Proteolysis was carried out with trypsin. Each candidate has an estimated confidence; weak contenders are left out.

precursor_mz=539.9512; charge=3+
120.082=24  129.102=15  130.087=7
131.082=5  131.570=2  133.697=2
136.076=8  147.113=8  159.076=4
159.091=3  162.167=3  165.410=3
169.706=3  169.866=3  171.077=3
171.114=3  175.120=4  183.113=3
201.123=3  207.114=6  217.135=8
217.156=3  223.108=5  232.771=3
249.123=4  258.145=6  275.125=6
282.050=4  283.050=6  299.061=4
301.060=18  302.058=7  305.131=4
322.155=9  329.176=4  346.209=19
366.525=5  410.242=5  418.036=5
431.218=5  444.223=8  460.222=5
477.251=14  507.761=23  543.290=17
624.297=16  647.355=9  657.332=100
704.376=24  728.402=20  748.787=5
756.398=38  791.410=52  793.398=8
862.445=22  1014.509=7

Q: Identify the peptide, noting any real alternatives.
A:
- TRADVNVASGGLMAQK	99%

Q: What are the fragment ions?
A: 147.113 y1, 346.209 y3, 477.251 y4, 647.355 y6, 704.376 y7, 791.410 y8, 862.445 y9, 444.223 b4, 543.290 b5, 657.332 b6, 756.398 b7, 129.102 y1-H2O, 130.087 y1-NH3, 258.145 y2-NH3, 460.222 y4-NH3, 728.402 a7, 131.082 int. AS-CO, 159.076 int. AS, 171.114 int. VA

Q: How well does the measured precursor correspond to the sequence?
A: The error is +0.8 ppm, given a calculated m/z of 539.9508.

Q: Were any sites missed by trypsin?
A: 1 missed, following R2.

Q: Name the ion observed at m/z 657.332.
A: The peak at m/z 657.332 comes from b6, that is, the first 6 residues (TRADVN), charge 1+.